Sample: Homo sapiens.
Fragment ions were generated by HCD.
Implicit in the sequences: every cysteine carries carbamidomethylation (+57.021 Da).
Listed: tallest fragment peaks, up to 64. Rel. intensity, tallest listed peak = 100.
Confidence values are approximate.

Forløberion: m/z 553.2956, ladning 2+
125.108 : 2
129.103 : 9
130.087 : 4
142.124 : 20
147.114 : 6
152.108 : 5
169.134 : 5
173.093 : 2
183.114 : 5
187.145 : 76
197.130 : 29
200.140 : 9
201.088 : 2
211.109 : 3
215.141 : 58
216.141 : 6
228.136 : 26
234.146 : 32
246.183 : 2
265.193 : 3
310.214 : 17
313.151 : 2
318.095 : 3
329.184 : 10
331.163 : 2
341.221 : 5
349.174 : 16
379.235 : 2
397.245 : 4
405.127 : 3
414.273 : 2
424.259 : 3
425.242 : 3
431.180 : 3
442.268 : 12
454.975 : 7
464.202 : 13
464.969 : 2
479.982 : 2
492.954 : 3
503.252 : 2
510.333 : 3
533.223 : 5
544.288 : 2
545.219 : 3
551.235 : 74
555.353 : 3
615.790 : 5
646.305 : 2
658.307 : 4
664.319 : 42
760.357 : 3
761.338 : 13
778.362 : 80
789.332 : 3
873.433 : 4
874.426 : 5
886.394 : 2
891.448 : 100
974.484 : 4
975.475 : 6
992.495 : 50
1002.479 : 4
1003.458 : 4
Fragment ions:
y1	147.114
y2	234.146
y3	349.174
y4	464.202
y5	551.235
y6	664.319
y7	778.362
y8	891.448
y9	992.495
b2	215.141
b4	442.268
b5	555.353
y1-18	129.103
y1-17	130.087
y3-18	331.163
y5-18	533.223
y6-18	646.305
y7-18	760.357
y7-17	761.338
y8-18	873.433
y8-17	874.426
y9-18	974.484
y9-17	975.475
b2-18	197.130
b3-18	310.214
b4-18	424.259
b4-17	425.242
a2	187.145
a4	414.273
p-18(2+)	544.288
int. LN-28	200.140
int. LN	228.136
int. SDD	318.095
int. TLN	329.184
int. LNI	341.221
int. SDDS	405.127
int. ISDD	431.180
b2 13C	216.141
Putative IDs:
- ITLNISDDSK (confidence 99%)
Modified residues: none
Chemical formula: C46H80N12O19
Monoisotopic mass: 1104.5663 Da
Bond coverage: 9 of 9
Source protein: Interleukin-20 receptor subunit alpha (IL20RA, Q9UHF4)
Position in protein: 312-321
Taxon: Homo sapiens
Precursor neutral mass: 1104.577 Da
Order not shown by the fragments: none